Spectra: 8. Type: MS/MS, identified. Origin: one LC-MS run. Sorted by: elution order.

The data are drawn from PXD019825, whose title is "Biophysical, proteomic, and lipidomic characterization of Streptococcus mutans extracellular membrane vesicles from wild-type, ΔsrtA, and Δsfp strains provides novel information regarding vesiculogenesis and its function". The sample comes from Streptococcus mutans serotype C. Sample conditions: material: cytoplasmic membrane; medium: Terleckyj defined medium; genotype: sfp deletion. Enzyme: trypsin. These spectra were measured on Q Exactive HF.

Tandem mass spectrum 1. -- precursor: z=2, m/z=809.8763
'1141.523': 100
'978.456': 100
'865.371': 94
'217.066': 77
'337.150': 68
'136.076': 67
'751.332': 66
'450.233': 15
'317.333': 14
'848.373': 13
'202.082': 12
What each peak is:
751.332  y8
865.371  y9
978.456  y10
1141.523  y11
202.082  b3
136.076  Y immonium
Ranked matches:
1) SGGYLYLNGSSGSNSR	0.90
Backbone bonds with an ion: 5 of 15; Precursor neutral mass: 1617.738 Da

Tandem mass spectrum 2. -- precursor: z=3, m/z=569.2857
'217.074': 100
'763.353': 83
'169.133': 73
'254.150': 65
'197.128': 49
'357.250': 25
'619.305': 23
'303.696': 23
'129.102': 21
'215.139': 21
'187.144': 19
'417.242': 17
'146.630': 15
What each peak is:
417.242  y3
619.305  y5
763.353  y7
215.139  b2
197.128  b2-H2O
254.150  b3-H2O
187.144  a2
Ranked matches:
1) LTGIPVSQM[Oxidation]GSSDIER	0.90
Backbone bonds with an ion: 4 of 15; Precursor neutral mass: 1704.835 Da

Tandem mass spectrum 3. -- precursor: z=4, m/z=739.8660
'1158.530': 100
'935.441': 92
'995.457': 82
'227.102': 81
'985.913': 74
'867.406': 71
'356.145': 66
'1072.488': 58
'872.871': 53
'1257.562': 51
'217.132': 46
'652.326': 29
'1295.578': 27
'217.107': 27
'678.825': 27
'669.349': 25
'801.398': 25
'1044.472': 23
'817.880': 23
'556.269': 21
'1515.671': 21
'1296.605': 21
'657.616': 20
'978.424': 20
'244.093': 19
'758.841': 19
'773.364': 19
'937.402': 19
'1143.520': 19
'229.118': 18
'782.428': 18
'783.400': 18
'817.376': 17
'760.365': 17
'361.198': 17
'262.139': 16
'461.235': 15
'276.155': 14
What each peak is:
276.155  y2
461.235  y4
935.441  y9
1072.488  y10
1143.520  y11
1257.562  y12
678.825  y13++
760.365  y14++
817.376  y15++
1044.472  y19++
669.349  b7
782.428  b8
652.326  b7-NH3
356.145  int PEE
817.880  y15++ iso1
Ranked matches:
1) LAINEAGISPEEVNYVNAHGTSTQANEK	0.90
Backbone bonds with an ion: 12 of 27; Precursor neutral mass: 2955.435 Da

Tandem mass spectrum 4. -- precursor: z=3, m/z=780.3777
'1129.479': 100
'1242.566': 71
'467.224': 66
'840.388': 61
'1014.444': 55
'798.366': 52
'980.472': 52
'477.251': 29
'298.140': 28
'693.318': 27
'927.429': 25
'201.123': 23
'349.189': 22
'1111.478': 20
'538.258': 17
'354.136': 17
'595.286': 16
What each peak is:
349.189  y3
477.251  y4
693.318  y6
840.388  y7
927.429  y8
1014.444  y9
1129.479  y10
1242.566  y11
798.366  b9
1111.478  y10-H2O
354.136  b4-NH3
467.224  b5-NH3
538.258  b6-NH3
595.286  b7-NH3
980.472  b11-H2O
201.123  int VT
Ranked matches:
1) QGANIAGADVTVLDSSFTDQAMK	0.90
Backbone bonds with an ion: 9 of 22; Precursor neutral mass: 2338.111 Da

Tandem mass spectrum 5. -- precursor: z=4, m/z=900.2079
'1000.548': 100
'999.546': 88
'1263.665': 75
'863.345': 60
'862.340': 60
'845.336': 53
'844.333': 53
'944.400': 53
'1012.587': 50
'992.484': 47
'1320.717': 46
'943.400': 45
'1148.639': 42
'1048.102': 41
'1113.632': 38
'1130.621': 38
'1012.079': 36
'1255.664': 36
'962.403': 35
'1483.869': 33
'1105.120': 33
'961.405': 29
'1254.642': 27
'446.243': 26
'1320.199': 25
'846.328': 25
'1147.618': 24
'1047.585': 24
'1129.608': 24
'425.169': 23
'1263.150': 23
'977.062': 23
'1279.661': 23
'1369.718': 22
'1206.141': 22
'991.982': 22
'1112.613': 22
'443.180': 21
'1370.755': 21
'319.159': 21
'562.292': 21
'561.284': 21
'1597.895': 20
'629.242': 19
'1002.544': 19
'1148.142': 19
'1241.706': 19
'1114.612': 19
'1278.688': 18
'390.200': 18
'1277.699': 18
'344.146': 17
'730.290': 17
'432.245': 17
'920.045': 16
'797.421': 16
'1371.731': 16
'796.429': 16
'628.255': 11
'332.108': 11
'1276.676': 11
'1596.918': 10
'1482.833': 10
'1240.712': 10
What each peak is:
319.159  y3
432.245  y4
561.284  y5
999.546  y9
1112.613  y10
1240.712  y11
1482.833  y13
1147.618  y21++
862.340  b8
961.405  b9
443.180  b4-NH3
628.255  b6-H2O
629.242  b6-NH3
730.290  b7-NH3
844.333  b8-H2O
943.400  b9-H2O
944.400  b9-NH3
332.108  int DTD
344.146  int IDD
845.336  b8-H2O iso1
863.345  b8 iso1
962.403  b9 iso1
1000.548  y9 iso1
Ranked matches:
1) QTTEADTDVIDDSNAANLQILEKLPNVKEIDGK	0.90
Backbone bonds with an ion: 10 of 32; Precursor neutral mass: 3596.802 Da

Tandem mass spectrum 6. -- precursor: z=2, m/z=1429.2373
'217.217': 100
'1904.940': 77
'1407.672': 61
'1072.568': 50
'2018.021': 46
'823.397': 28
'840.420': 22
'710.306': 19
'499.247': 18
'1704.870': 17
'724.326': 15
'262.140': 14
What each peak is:
262.140  y2
1072.568  y9
1407.672  y12
1704.870  y15
1904.940  y17
2018.021  y18
499.247  b5
840.420  b8
710.306  b7-NH3
823.397  b8-NH3
Ranked matches:
1) AVDNVNNIIAEALIGYDVRDQQAIDK	0.90
Backbone bonds with an ion: 7 of 25; Precursor neutral mass: 2856.460 Da

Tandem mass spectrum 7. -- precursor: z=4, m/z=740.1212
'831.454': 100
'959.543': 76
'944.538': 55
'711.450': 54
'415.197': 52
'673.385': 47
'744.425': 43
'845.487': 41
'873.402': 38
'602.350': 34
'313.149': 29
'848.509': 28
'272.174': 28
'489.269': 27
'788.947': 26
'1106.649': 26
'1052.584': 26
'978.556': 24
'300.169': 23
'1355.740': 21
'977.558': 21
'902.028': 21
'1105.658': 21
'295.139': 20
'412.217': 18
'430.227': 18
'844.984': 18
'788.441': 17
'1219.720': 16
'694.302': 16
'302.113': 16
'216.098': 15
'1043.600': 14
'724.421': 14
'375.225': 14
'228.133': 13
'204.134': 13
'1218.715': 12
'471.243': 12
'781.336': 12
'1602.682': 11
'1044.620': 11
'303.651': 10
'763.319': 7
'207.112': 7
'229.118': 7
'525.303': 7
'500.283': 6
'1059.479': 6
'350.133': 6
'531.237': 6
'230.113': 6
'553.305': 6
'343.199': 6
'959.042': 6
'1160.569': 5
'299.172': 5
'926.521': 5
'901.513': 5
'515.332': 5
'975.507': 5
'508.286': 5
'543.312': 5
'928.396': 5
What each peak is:
375.225  y3
489.269  y4
602.350  y5
673.385  y6
744.425  y7
831.454  y8
944.538  y9
1043.600  y10
1355.740  y13
531.237  b5
694.302  b6
781.336  b7
928.396  b8
1602.682  b15
926.521  y9-H2O
763.319  b7-H2O
230.113  int SAA
295.139  int PSQ-H2O
299.172  int ALN
313.149  int PSQ
343.199  int LSAA
350.133  int SFD
412.217  int NLPS
525.303  int PSQVL
Ranked matches:
1) GDKTEYSFDSGSTNLPSQVLSAALNLDK	0.90
Backbone bonds with an ion: 13 of 27; Precursor neutral mass: 2956.456 Da

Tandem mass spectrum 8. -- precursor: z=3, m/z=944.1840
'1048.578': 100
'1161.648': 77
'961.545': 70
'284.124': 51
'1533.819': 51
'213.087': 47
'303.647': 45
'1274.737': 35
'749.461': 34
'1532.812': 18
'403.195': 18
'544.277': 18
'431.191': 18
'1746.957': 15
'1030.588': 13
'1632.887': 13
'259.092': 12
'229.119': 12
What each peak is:
749.461  y6
961.545  y8
1048.578  y9
1161.648  y10
1274.737  y11
1532.812  y13
229.119  b2
1030.588  y9-H2O
213.087  int DP
259.092  int EE
284.124  int PDA
431.191  int PDAF
544.277  int PDAFI
Ranked matches:
1) LDPDAFISILNVEEIISPDFIVSKR	0.90
Backbone bonds with an ion: 7 of 24; Precursor neutral mass: 2829.530 Da